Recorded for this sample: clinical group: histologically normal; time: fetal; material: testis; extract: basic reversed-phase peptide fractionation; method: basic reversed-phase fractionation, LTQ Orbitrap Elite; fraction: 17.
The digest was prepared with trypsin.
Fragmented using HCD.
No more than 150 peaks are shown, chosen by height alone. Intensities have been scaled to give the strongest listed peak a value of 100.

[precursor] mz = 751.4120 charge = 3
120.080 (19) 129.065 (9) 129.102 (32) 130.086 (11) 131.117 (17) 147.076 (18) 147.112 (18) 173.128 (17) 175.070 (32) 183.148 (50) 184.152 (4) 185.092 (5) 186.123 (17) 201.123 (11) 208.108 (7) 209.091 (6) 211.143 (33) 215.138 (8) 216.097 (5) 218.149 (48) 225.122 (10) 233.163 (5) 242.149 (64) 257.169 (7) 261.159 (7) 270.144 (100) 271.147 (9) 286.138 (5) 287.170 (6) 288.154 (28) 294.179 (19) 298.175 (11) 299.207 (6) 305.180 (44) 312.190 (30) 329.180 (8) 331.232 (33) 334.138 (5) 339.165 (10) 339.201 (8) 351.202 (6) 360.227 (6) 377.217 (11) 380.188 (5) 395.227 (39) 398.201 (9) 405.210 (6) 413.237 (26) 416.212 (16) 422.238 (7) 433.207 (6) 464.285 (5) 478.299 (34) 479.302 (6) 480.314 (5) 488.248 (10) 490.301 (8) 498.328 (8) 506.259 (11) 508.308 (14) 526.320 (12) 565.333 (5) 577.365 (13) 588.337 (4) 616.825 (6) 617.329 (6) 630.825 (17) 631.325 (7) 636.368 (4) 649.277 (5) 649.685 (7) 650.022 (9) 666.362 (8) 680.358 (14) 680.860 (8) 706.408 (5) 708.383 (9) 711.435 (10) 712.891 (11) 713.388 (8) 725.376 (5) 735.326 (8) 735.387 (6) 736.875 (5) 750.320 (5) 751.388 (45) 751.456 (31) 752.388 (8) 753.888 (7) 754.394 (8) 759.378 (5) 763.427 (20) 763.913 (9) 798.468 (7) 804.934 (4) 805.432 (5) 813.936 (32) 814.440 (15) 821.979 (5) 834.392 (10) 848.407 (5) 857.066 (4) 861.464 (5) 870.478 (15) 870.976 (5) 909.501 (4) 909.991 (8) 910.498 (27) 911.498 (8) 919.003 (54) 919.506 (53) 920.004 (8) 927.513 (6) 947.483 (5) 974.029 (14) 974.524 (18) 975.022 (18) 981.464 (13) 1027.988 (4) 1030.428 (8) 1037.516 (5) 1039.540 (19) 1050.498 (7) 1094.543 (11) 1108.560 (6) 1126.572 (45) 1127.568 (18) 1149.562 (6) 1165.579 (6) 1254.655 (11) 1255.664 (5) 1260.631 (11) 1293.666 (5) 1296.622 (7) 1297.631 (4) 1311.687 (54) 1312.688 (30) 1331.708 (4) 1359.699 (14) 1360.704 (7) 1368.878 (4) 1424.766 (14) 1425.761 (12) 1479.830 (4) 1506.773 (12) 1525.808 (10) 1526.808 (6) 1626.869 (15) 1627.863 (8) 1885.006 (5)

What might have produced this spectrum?
1. SSLQPITTLGKSEFGEVFLAK	99%

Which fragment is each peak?
147.112 = y1; 218.149 = y2; 331.232 = y3; 478.299 = y4; 577.365 = y5; 706.408 = y6; 763.427 = y7; 910.498 = y8; 1039.540 = y9; 1126.572 = y10; 1254.655 = y11; 1311.687 = y12; 1424.766 = y13; 712.891 = y13++; 1525.808 = y14; 1626.869 = y15; 813.936 = y15++; 870.478 = y16++; 919.003 = y17++; 175.070 = b2; 288.154 = b3; 416.212 = b4; 129.102 = y1-H2O; 130.086 = y1-NH3; 201.123 = y2-NH3; 1108.560 = y10-H2O; 1293.666 = y12-H2O; 804.934 = y15-H2O++; 909.991 = y17-H2O++; 974.029 = y18-H2O++; 270.144 = b3-H2O; 398.201 = b4-H2O; 736.875 = b14-NH3++; 147.076 = a2; 183.148 = internal-PI-CO; 186.123 = internal-GK; 211.143 = internal-PI; 215.138 = internal-IT; 233.163 = internal-FL-CO; 242.149 = internal-LQ; 261.159 = internal-FL; 286.138 = internal-GEV; 294.179 = internal-PIT-H2O; 299.207 = internal-LGK; 312.190 = internal-PIT; 329.180 = internal-SLQ; 334.138 = internal-EFG; 339.201 = internal-LQP; 360.227 = internal-VFL; 413.237 = internal-PITT; 433.207 = internal-FGEV; 526.320 = internal-PITTL; 120.080 = immonium F; 184.152 = internal-PI-CO M+1; 271.147 = b3-H2O M+1; 479.302 = y4 M+1; 713.388 = y13++ M+1; 805.432 = y15-H2O++ M+1; 814.440 = y15++ M+1; 870.976 = y16++ M+1; 911.498 = y8 M+1; 919.506 = y17++ M+1; 920.004 = y17++ M+2; 974.524 = y18-H2O++ M+1; 975.022 = y18-H2O++ M+2; 1127.568 = y10 M+1; 1255.664 = y11 M+1; 1312.688 = y12 M+1; 1425.761 = y13 M+1; 1526.808 = y14 M+1; 1627.863 = y15 M+1

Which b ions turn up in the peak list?
b2, b3 and b4.

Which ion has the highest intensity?
The identity of the m/z 270.144 peak is b3-H2O: the first 3 residues (SSL), charge 1+ after loss of water.